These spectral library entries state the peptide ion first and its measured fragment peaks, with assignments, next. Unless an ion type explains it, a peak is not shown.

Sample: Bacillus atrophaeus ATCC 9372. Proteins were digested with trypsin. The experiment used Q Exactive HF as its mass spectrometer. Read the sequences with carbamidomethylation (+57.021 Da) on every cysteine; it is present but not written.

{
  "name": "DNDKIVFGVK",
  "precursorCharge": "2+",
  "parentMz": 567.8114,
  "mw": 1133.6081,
  "peakList": [[84.081, 71, "imm. K-NH3"], [86.097, 100, "imm. L/I"], [88.040, 15, "a1"], [120.081, 10, "imm. F"], [129.102, 55, "y1-H2O"], [130.086, 24, "y1-NH3"], [147.113, 48, "y1"], [230.075, 14, "b2"], [303.202, 14, "y3"], [450.269, 19, "y4"], [549.335, 12, "y5"], [662.425, 28, "y6"], [685.348, 13, "b6"]]
}
Match confidence: high, 99%

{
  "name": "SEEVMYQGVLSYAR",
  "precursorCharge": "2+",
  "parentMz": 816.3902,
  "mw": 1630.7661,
  "peakList": [[136.076, 12, "imm. Y"], [175.119, 14, "y1"], [183.112, 5, "internal LS-H2O"], [189.087, 25, "a2"], [201.123, 10, "internal LS"], [217.081, 59, "b2"], [229.118, 8, "internal EV"], [231.115, 5, "internal VM"], [246.157, 6, "y2"], [259.091, 4, "internal EE"], [292.130, 4, "internal YQ"], [328.113, 7, "b3-H2O"], [340.151, 3, "internal EEV-H2O"], [346.123, 82, "b3"], [358.159, 4, "internal EEV"], [409.220, 12, "y3"], [417.197, 11, "a4"], [427.180, 7, "b4-H2O"], [445.190, 36, "b4"], [496.250, 31, "y4"], [558.221, 7, "b5-H2O"], [576.232, 6, "b5"], [609.335, 29, "y5"], [708.400, 9, "y6"], [765.423, 74, "y7"], [876.456, 9, "y8-NH3"], [893.483, 63, "y8"], [1039.521, 4, "y9-NH3"], [1056.543, 100, "y9"], [1170.557, 5, "y10-NH3"], [1187.583, 98, "y10"], [1286.651, 25, "y11"], [1415.684, 9, "y12"]]
}
Match confidence: high, 99%